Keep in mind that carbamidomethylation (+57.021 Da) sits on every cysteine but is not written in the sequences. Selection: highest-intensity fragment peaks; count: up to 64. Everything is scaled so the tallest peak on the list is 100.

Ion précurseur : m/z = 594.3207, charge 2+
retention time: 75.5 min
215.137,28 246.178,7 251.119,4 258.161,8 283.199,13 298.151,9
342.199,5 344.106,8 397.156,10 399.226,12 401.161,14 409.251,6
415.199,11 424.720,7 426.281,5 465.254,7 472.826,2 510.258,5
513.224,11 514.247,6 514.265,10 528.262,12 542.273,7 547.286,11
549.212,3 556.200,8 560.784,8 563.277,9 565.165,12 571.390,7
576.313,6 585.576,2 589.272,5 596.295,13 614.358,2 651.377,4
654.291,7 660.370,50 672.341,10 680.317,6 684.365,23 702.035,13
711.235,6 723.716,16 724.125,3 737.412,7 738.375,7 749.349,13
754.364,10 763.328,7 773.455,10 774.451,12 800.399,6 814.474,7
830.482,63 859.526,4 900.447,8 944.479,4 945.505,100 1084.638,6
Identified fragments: y2 +VK 246.18 | y4 +DW 547.29 | y5 +I 660.37 | y6 +L 773.46 | y7 +G 830.48 | y8 +D 945.51 | b5 528.26 | b5-H2O 510.26 | b7-H2O 738.38 | a2 215.14 | internal-LID 342.20 | internal-IDGL 399.23 | internal-IDW 415.20 | internal-IDWV 514.27
ID: EIDGLIDWVK
Estimated confidence: 0.99
Modified residues: none; Molecular formula: C55H86N12O17; Calculated mass: 1186.6234 Da; Error: +2.9 ppm; Backbone bonds with an ion: 6 of 9; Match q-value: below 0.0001; Protein: Aspartate--tRNA ligase (aspS, A5FKJ2); Protein positions: 331-340; Neutral mass: 1186.627 Da

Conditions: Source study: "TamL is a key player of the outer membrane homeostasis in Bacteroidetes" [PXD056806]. Species sampled: Flavobacterium johnsoniae. The sample: medium: CYE medium. enzyme=trypsin. The experiment used timsTOF Pro as its mass spectrometer.